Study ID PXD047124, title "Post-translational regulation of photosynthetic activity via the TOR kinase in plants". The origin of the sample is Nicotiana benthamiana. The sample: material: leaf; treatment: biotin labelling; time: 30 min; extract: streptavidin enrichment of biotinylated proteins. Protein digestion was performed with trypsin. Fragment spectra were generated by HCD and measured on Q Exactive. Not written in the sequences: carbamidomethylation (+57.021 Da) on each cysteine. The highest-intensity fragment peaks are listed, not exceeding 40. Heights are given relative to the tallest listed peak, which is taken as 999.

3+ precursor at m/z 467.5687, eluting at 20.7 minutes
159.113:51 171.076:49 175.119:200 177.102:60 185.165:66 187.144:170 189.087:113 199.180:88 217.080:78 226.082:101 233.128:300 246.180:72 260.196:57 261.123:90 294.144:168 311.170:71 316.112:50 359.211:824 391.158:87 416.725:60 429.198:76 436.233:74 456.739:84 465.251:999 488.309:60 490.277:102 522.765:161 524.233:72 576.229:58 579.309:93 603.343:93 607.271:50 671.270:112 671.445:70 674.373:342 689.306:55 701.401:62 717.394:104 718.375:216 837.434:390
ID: ENIDPDARPFAR [confident, 99%]
Mods: none
Elemental formula: C60H93N19O20
Share of listed intensity explained: 44%
Bonds covered: 7 of 11
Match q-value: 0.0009
Observed mass: 1399.684 Da
Residues the ladder does not order: E1-N2, A7-R8, P9-A11
Fragment ions:
175.119: y1
226.082: b2-H2O
359.211: y6 2+
416.725: y7 2+
456.739: y8-NH3 2+
465.251: y8 2+
490.277: y4
522.765: y9 2+
579.309: y10 2+